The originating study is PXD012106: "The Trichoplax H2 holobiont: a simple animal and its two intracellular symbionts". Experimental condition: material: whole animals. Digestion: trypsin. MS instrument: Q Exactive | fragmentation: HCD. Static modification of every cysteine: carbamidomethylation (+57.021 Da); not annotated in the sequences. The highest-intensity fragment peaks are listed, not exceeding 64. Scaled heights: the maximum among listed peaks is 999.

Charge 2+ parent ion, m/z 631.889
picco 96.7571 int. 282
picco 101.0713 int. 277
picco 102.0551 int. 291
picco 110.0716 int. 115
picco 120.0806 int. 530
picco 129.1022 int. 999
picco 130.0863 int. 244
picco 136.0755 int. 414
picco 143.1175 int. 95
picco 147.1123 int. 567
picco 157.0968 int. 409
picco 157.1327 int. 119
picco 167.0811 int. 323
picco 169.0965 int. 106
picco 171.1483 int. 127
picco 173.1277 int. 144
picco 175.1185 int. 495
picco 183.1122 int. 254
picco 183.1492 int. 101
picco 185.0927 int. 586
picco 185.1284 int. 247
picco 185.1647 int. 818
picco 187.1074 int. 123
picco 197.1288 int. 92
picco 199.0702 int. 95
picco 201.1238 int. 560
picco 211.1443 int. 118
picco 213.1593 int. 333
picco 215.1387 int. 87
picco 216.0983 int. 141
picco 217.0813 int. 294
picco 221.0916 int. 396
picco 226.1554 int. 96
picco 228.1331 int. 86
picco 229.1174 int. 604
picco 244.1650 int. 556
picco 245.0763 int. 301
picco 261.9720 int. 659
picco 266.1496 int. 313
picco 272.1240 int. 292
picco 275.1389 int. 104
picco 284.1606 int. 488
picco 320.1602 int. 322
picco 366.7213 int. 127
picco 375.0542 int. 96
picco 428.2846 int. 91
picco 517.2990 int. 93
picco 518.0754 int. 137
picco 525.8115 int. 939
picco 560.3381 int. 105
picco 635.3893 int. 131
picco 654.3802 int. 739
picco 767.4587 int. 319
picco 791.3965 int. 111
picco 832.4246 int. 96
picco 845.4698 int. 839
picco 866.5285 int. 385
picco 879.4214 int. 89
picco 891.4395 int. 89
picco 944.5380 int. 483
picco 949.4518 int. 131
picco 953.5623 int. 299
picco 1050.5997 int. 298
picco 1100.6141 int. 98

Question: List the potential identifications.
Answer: VLPSVLPEIAPK, probability 99%

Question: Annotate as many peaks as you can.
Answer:
immonium E: 102.0551
y1-H2O: 129.1022
y1-NH3: 130.0863
y1: 147.1123
a2: 185.1647
b2: 213.1593
y2-H2O: 226.1554
y2: 244.1650
int PSV-H2O: 266.1496
int PSV: 284.1606
y4: 428.2846
y10-NH3++: 517.2990
y10++: 525.8115
y6: 654.3802
y7: 767.4587
y8: 866.5285
y9: 953.5623

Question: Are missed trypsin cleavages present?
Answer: Missed sites: 0.

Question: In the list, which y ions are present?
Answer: y1, y2, y4, y6, y7, y8, y9 and y10.